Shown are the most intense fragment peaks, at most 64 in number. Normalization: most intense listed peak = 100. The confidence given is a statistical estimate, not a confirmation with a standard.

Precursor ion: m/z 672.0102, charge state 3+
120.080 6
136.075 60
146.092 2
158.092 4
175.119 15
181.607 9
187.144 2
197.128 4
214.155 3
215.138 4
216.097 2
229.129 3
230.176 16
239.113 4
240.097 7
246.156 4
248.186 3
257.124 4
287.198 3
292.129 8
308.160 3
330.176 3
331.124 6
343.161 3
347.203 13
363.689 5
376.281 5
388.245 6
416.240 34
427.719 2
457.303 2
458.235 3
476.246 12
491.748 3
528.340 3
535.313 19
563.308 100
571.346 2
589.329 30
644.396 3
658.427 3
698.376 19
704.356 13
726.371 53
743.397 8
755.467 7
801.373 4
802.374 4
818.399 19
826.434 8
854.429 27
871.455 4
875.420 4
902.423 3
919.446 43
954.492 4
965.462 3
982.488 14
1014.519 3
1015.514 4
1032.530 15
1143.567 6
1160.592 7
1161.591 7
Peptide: (+229.16)-GEFYQQLTNDLETAR - 99%
Modifications: a TMT 6/10/11-plex tag on the N-terminus; Chemical formula: C85[13C]4H137N22[15N]O30; Precursor error: +4.0 ppm; Bonds covered: 11 of 14; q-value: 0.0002; From protein: 2-amino-3-ketobutyrate coenzyme A ligase (kbl, P0AB78); Location: 3-17; Protein's organism: Escherichia coli
Fragment ions:
| m/z | ion |
|---|---|
| 136.075 | immonium Y |
| 726.371 | b4 |
| 919.446 | y8 |
| 589.329 | y5 |
| 854.429 | b5 |
| 818.399 | y7 |
| 1032.530 | y9 |
| 175.119 | y1 |
| 982.488 | b6 |
| 347.203 | y3 |
| 704.356 | y6 |
| 476.246 | y4 |
| 826.434 | a5 |
| 292.129 | internal YQ |
| 1161.591 | y10 M+1 |
| 1160.592 | y10 |
| 120.080 | immonium F |
| 331.124 | internal TND |
| 1143.567 | y10-NH3 |
| 246.156 | y2 |
| 197.128 | internal LT-H2O |
| 257.124 | internal QQ |
| 215.138 | internal LT |
| 802.374 | y7-NH3 M+1 |
| 801.373 | y7-NH3 |
| 954.492 | a6 |
| 1015.514 | y9-H2O M+1 |
| 158.092 | y1-NH3 |
| 902.423 | y8-NH3 |
| 1014.519 | y9-H2O |
| 965.462 | b6-NH3 |
| 229.129 | y2-NH3 |
| 343.161 | internal NDL |
| 330.176 | y3-NH3 |
| 458.235 | y4-H2O |
| 216.097 | internal TN |
| 187.144 | internal LT-CO |

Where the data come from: The specimen is from Escherichia coli. The sample: strain: DH5-alpha; material: cell lysate digest; medium: LB broth. The protease here was trypsin. Note that the data were acquired on Orbitrap Fusion with HCD fragmentation.